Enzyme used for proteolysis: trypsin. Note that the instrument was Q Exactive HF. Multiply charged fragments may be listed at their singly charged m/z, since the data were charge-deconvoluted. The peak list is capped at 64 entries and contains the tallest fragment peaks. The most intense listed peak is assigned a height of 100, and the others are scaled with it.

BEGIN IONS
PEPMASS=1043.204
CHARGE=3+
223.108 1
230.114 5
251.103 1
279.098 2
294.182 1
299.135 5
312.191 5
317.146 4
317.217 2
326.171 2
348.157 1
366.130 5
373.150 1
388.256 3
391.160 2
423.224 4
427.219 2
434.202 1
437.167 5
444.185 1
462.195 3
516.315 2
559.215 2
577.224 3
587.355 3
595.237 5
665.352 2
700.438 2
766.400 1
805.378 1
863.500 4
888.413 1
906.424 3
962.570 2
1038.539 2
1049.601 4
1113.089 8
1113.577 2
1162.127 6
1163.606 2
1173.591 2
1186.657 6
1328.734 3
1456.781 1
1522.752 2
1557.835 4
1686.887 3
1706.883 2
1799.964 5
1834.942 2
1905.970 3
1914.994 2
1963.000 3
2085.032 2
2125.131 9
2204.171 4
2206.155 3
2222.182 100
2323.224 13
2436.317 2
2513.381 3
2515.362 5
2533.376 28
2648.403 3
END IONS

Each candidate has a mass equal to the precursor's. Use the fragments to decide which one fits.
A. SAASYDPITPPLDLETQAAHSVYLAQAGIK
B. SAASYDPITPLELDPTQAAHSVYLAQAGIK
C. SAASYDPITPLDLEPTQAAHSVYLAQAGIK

(A)

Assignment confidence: 99%
Annotation: 317.217 y3 +GIK, 388.256 y4 +A, 516.315 y5 +Q, 587.355 y6 +A, 294.182 y6^2, 700.438 y7 +L, 863.500 y8 +Y, 962.570 y9 +V, 1049.601 y10 +S, 1186.657 y11 +H, 1328.734 y13 +AA, 1456.781 y14 +Q, 1557.835 y15 +T, 1686.887 y16 +E, 1799.964 y17 +L, 1914.994 y18 +D, 2125.131 y20 +PL, 2222.182 y21 +P, 2323.224 y22 +T, 1162.127 y22^2, 2436.317 y23 +I, 2533.376 y24 +P, 2648.403 y25 +D, 230.114 b3 +SAA, 317.146 b4 +S, 595.237 b6 +YD, 805.378 b8 +PI, 906.424 b9 +T, 2204.171 y21-H2O, 2515.362 y24-H2O, 299.135 b4-H2O, 462.195 b5-H2O, 577.224 b6-H2O, 888.413 b9-H2O, 223.108 internal SY-CO, 251.103 internal SY, 279.098 internal YD, 312.191 internal PIT, 326.171 internal DPI, 366.130 internal SYD, 423.224 internal PPLD, 427.219 internal DPIT, 437.167 internal ASYD, 665.352 internal PPLDLE